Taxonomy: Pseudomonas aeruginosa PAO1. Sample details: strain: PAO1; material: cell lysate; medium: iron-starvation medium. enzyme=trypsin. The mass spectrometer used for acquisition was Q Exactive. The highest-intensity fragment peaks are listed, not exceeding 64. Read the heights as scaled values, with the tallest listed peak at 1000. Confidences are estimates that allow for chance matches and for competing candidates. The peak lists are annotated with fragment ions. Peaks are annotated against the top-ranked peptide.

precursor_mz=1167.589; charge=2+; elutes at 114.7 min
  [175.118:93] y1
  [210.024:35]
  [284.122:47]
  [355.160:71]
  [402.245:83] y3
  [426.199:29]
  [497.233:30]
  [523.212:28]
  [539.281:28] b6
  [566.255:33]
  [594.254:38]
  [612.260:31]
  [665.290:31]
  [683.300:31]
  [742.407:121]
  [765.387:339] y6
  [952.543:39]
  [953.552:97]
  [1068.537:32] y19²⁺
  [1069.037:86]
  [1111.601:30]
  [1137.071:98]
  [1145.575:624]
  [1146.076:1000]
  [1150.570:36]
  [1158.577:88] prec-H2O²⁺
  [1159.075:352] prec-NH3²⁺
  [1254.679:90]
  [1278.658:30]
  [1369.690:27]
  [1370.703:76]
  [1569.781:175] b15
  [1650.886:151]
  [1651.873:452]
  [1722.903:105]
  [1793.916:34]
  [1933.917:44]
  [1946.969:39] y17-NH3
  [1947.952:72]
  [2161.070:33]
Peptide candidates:
- TPTAPALAFGEERLDYAELNR: high
PTMs: none; Molecular formula: C103H160N28O34; Bond coverage: 5 of 20; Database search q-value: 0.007; Protein: Probable non-ribosomal peptide synthetase (PA2402, Q9I179)